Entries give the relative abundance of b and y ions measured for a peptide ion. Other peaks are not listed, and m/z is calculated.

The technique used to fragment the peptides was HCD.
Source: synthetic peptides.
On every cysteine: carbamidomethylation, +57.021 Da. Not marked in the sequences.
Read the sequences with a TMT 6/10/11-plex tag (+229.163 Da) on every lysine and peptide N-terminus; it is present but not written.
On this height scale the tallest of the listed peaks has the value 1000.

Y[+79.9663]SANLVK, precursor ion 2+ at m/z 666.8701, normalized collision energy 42
376.276; 1000 "y1"
473.200; 250 "b1"
475.344; 370 "y2"
560.232; 180 "b2"
588.428; 120 "y3"
631.269; 120 "b3"
702.471; 130 "y4"
745.312; 530 "b4"
773.508; 100 "y5"
858.396; 370 "b5"
860.540; 110 "y6"
957.464; 190 "b6"

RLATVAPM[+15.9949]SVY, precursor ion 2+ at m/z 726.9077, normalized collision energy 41
182.081; 180 "y1"
281.150; 70 "y2"
385.758; 260 "b5++"
386.271; 260 "b1"
421.276; 810 "b6++"
469.803; 640 "b7++"
499.355; 40 "b2"
543.321; 210 "b8++"
570.393; 80 "b3"
586.837; 40 "b9++"
612.270; 20 "y5"
671.440; 310 "b4"
770.509; 560 "b5"
841.546; 1000 "b6"
938.598; 50 "b7"
1085.634; 10 "b8"

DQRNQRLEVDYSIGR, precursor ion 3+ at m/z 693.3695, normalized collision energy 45
175.119; 1000 "y1"
232.140; 210 "y2"
315.182; 40 "b3++"
345.197; 820 "b1"
372.204; 50 "b4++"
432.257; 160 "y4"
436.233; 30 "b5++"
473.256; 150 "b2"
514.283; 50 "b6++"
595.320; 880 "y5"
604.325; 50 "y10++"
635.347; 50 "b8++"
668.354; 30 "y11++"
684.881; 50 "b9++"
710.347; 170 "y6"
725.376; 90 "y12++"
742.394; 190 "b10++"
743.400; 70 "b4"
809.415; 110 "y7"
871.458; 50 "b5"
938.458; 120 "y8"
952.495; 30 "b14++"
1051.542; 100 "y9"

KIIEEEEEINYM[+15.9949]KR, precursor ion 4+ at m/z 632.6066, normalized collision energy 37
175.119; 215 "y1"
266.692; 76 "y2++"
294.218; 240 "b1++"
350.760; 316 "b2++"
407.302; 266 "b3++"
471.823; 240 "b4++"
535.305; 76 "y6++"
536.344; 228 "b5++"
587.428; 25 "b1"
599.826; 25 "y7++"
600.866; 342 "b6++"
664.348; 38 "y8++"
665.387; 544 "b7++"
700.512; 25 "b2"
728.869; 25 "y9++"
729.908; 1000 "b8++"
785.102; 51 "b13+++"
786.450; 240 "b9++"
793.390; 38 "y10++"
813.596; 13 "b3"
843.472; 203 "b10++"
857.911; 63 "y11++"
914.453; 25 "y12++"
925.003; 13 "b11++"
942.639; 13 "b4"
970.995; 25 "y13++"
1200.724; 13 "b6"
1329.767; 25 "b7"
1458.809; 25 "b8"

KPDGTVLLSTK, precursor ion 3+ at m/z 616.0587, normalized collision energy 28
294.218; 160 "b1++"
376.276; 120 "y1"
400.258; 1000 "b3++"
428.768; 30 "b4++"
477.323; 160 "y2"
479.292; 200 "b5++"
528.826; 590 "b6++"
564.355; 440 "y3"
585.368; 770 "b7++"
587.428; 50 "b1"
630.374; 30 "y10++"
641.910; 380 "b8++"
677.440; 190 "y4"
685.426; 90 "b9++"
790.524; 80 "y5"
889.592; 10 "y6"
1047.661; 80 "y8"
1056.645; 10 "b6"
1259.741; 10 "y10"

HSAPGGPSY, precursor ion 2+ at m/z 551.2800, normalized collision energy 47
182.081; 140 "y1"
269.113; 140 "y2"
340.190; 40 "b5++"
366.166; 120 "y3"
367.229; 600 "b1"
368.701; 30 "b6++"
423.187; 20 "y4"
454.261; 880 "b2"
525.298; 1000 "b3"
622.351; 30 "b4"
679.372; 250 "b5"
736.394; 380 "b6"

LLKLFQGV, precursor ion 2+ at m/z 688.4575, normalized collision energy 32
118.086; 10 "y1"
303.166; 40 "y3"
343.254; 210 "b1"
450.235; 10 "y4"
456.338; 120 "b2"
463.844; 310 "b4++"
537.378; 600 "b5++"
601.407; 1000 "b6++"
629.918; 350 "b7++"
813.596; 50 "b3"
920.577; 70 "y6"
926.680; 40 "b4"
1033.661; 120 "y7"
1073.749; 50 "b5"

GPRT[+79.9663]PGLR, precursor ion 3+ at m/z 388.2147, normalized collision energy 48
175.119; 850 "y1"
221.642; 80 "y4++"
270.676; 220 "b3++"
287.192; 1000 "b1"
288.203; 160 "y2"
345.224; 290 "y3"
384.244; 120 "b2"
442.277; 520 "y4"

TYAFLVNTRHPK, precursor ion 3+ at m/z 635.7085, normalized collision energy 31
305.697; 125 "y3++"
331.218; 250 "b1"
376.276; 625 "y1"
473.328; 1000 "y2"
494.281; 125 "b2"
565.318; 125 "b3"
610.387; 500 "y3"
648.369; 1000 "b9++"
670.904; 125 "y9++"
706.422; 375 "y10++"
712.387; 250 "b4"
716.899; 375 "b10++"
787.954; 500 "y11++"
825.471; 375 "b5"
924.539; 125 "b6"

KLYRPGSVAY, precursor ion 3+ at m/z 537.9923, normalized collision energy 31
182.081; 600 "y1"
253.118; 400 "y2"
630.895; 400 "b7++"
680.429; 800 "b8++"
715.948; 1000 "b9++"

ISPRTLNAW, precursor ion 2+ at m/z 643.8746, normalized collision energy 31
205.097; 500 "y1"
276.134; 360 "y2"
342.224; 250 "b4++"
343.254; 750 "b1"
390.177; 70 "y3"
392.748; 170 "b5++"
430.286; 480 "b2"
449.290; 100 "b6++"
506.311; 760 "b7++"
527.339; 50 "b3"
541.830; 920 "b8++"
683.440; 60 "b4"
760.410; 20 "y6"
857.463; 310 "y7"
897.572; 50 "b6"
944.495; 1000 "y8"
1011.615; 100 "b7"
1082.652; 120 "b8"

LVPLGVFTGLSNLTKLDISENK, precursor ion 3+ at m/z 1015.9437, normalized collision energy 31
343.254; 412 "b1"
376.276; 59 "y1"
442.323; 706 "b2"
490.319; 59 "y2"
706.393; 118 "y4"
808.549; 59 "b6"
819.477; 235 "y5"
910.530; 59 "y12++"
934.504; 118 "y6"
995.583; 59 "y14++"
1000.121; 59 "b15++"
1046.107; 118 "y15++"
1047.588; 59 "y7"
1056.666; 118 "b8"
1114.177; 235 "b17++"
1119.641; 177 "y16++"
1170.719; 59 "b18++"
1197.686; 118 "y18++"
1302.754; 1000 "y20++"
1352.288; 353 "y21++"

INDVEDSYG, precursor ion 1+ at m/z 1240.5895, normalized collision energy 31
343.254; 240 "b1"
457.297; 130 "b2"
572.324; 1000 "b3"
671.393; 270 "b4"
800.435; 260 "b5"
915.462; 780 "b6"
1002.494; 200 "b7"
1165.557; 90 "b8"

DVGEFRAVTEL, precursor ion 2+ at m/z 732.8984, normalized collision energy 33
345.197; 750 "b1"
467.253; 500 "b6++"
630.330; 750 "b4"
667.351; 1000 "b10++"
835.467; 500 "y7"
1120.600; 250 "y10"